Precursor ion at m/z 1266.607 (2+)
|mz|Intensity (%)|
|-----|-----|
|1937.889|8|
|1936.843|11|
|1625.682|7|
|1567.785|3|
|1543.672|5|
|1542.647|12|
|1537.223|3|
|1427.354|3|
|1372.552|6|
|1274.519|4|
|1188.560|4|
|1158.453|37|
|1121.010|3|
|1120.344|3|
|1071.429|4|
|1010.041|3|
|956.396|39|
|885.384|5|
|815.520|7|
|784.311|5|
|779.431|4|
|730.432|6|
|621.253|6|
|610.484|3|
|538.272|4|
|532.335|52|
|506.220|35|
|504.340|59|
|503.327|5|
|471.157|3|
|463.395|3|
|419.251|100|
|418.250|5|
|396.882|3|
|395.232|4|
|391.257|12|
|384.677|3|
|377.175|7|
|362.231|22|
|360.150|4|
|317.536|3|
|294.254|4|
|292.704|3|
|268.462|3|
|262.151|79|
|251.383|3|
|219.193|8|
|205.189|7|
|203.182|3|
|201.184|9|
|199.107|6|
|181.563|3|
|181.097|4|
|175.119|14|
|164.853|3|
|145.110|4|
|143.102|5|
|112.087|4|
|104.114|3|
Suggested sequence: [+304.2054]-GGIPTIM[+15.9949]GLVDSDATYDEDSR [99%]
Modified residues: an iTRAQ 8-plex tag on the N-terminus and oxidation on M7; Chemical formula: C99[13C]7H170N27[15N]O41S; Monoisotopic mass: 2531.2004 Da; Intensity explained: 76%; Cleavages seen: 15 of 20; Measured neutral mass: 2531.199 Da
Annotated peaks: 419.25 = b2, 262.15 = y2, 504.34 = a3, 532.34 = b3, 956.40 = y8, 1158.45 = y10, 506.22 = y4, 362.23 = b1, 175.12 = y1, 391.26 = a2, 1542.65 = y14, 1625.68 = y15-CH4SO, 377.18 = y3, 730.43 = b5, 1372.55 = y12, 199.11 = PT internal, 621.25 = y5, 784.31 = y6, 360.15 = y3-NH3, 1071.43 = y9, 181.10 = PT-H2O internal, 112.09 = imm R-NH3

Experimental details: The sample comes from Phaeodactylum tricornutum. Sample conditions: material: cells. Protease for the digest: trypsin. The spectra were recorded on LTQ Orbitrap Velos.